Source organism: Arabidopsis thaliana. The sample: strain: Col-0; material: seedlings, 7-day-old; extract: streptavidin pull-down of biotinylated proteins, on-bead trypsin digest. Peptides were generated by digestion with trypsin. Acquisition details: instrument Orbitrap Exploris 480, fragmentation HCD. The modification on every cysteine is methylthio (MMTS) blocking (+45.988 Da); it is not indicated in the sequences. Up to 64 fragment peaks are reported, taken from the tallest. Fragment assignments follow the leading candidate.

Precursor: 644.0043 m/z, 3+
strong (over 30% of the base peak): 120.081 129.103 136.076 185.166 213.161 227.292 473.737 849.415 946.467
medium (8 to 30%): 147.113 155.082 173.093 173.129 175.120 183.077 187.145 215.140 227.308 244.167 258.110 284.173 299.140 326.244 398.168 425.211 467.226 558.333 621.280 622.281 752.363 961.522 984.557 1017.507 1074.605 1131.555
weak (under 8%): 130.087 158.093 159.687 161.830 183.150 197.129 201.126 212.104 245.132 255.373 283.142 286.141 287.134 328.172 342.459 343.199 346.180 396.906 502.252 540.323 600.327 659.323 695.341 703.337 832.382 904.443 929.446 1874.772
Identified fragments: immonium Y = 136.076; internal-PG = 155.082; y(1)-17 = 158.093; y(1) = 175.120; a(2) = 185.166; internal-TL-28 = 187.145; internal-TL-18 = 197.129; b(2) = 213.161; internal-TL = 215.140; internal-LM = 245.132; internal-NAP = 283.142; internal-GLD = 286.141; y(2)-17 = 287.134; b(3) = 326.244; internal-LMT-18 = 328.172; internal-TLQ = 343.199; internal-LMT = 346.180; y(7)^2+ = 425.211; y(3) = 467.226; y(8)^2+ = 473.737; b(5)-18 = 540.323; b(5) = 558.333; y(5) = 695.341; y(6) = 752.363; y(7)-17 = 832.382; y(7) = 849.415; y(8)-17 = 929.446; y(8) = 946.467; b(9) = 984.557; y(9) = 1017.507; y(10) = 1131.555
Likeliest peptide: VLLMTLQNAPPGLDYER
ID confidence: good, 90%
Competing matches: none found
Theoretical neutral mass: 1929.0030 Da | Neutral mass: 1928.991 Da